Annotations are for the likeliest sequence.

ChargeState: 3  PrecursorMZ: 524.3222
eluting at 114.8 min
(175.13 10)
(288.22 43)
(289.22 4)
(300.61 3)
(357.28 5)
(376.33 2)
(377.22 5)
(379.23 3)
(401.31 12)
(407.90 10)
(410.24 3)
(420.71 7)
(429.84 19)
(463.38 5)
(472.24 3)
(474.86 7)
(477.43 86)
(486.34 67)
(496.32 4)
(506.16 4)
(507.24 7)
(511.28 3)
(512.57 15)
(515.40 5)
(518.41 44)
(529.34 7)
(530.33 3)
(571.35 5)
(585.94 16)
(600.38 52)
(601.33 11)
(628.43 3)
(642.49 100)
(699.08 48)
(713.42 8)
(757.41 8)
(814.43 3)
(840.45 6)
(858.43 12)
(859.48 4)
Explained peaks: 175.13 -> y1 | 288.22 -> y2 | 357.28 -> y6^2+ | 401.31 -> y3 | 407.90 -> y7^2+ | 420.71 -> b6-18^2+ | 429.84 -> b6^2+ | 463.38 -> y8-18^2+ | 472.24 -> y8^2+ | 477.43 -> b7-18^2+ | 486.34 -> b7^2+ | 511.28 -> y4-18 | 518.41 -> p-18^3+ | 529.34 -> y4 | 530.33 -> y4 13C | 571.35 -> b3 | 585.94 -> b9^2+ | 600.38 -> y5 | 601.33 -> y5 13C | 628.43 -> b4 | 642.49 -> b10^2+ | 699.08 -> b11^2+ | 713.42 -> y6 | 757.41 -> b5 | 814.43 -> y7 | 840.45 -> b6-18 | 858.43 -> b6 | 859.48 -> b6 13C
Proposed sequence: (tmt)-DLLGETLAQLIR, probability 99%
PTMs: a TMT 6/10/11-plex tag on the N-terminus
Monoisotopic mass: 1569.9293 Da
Stretches of unproven order: D1-L3

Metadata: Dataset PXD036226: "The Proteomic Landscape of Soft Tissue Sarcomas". Sample species: Homo sapiens. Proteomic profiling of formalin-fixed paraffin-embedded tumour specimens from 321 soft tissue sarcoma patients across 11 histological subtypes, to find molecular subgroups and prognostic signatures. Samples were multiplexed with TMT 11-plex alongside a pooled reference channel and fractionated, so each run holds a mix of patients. Conditions of this sample: material: formalin-fixed paraffin-embedded tumour tissue; clinical group: soft tissue sarcoma; mixed: 10 sarcoma patient samples plus pooled reference; fraction: high-pH fraction 04. Proteins were proteolysed with trypsin. Instrument and fragmentation method: Orbitrap Fusion Lumos, CID. The fragment scans are low resolution (about ±0.5 m/z).